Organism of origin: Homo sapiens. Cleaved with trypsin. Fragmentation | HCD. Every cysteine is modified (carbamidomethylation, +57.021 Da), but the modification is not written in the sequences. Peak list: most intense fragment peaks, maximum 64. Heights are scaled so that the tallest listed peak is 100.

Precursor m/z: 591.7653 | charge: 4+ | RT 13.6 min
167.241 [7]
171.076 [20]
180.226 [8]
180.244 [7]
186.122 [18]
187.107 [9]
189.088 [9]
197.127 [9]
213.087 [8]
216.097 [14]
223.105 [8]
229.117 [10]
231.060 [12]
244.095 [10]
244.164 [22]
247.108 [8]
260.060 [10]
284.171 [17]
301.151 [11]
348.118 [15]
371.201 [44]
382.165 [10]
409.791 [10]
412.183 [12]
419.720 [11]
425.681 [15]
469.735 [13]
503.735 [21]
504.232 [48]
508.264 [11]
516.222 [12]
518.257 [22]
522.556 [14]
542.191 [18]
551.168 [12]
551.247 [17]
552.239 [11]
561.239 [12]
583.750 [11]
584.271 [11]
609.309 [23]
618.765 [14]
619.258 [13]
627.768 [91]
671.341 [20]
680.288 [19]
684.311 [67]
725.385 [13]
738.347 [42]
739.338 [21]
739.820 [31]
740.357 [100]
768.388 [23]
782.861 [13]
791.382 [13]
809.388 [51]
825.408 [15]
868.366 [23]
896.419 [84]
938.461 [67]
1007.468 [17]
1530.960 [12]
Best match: GKDSYETSQLDDQSAETHSHK via the M+1 peak
Estimated confidence: probable
Modified residues: none
Chemical formula: C96H147N29O41
Backbone bonds with an ion: 14 of 20
From protein: Osteopontin (SPP1, P10451)
Location: 221-241
Neutral mass: 2363.032 Da (M+1 peak)
Order taken from the database: G1-K2, S4-Y5, T7-S8, D11-Q13, H20-K21
Fragment ions:
  627.768 y11²⁺
  896.419 y8
  684.311 y12²⁺
  809.388 y7
  504.232 y9-NH3²⁺
  371.201 y3
  738.347 y6
  739.820 y13-NH3²⁺
  609.309 y5
  868.366 b8
  503.735 y9-H2O²⁺
  739.338 y13-H2O²⁺
  171.076 TS-H2O internal
  680.288 b6
  186.122 b2
  284.171 y2
  551.247 b5
  425.681 b8-H2O²⁺
  216.097 SQ internal
  618.765 y11-H2O²⁺
  782.861 y14-H2O²⁺
  619.258 y11-NH3²⁺
  791.382 y7-H2O
  231.060 DD internal
  508.264 y4
  301.151 b3
  382.165 b7-H2O²⁺
  229.117 LD internal
  189.088 TS internal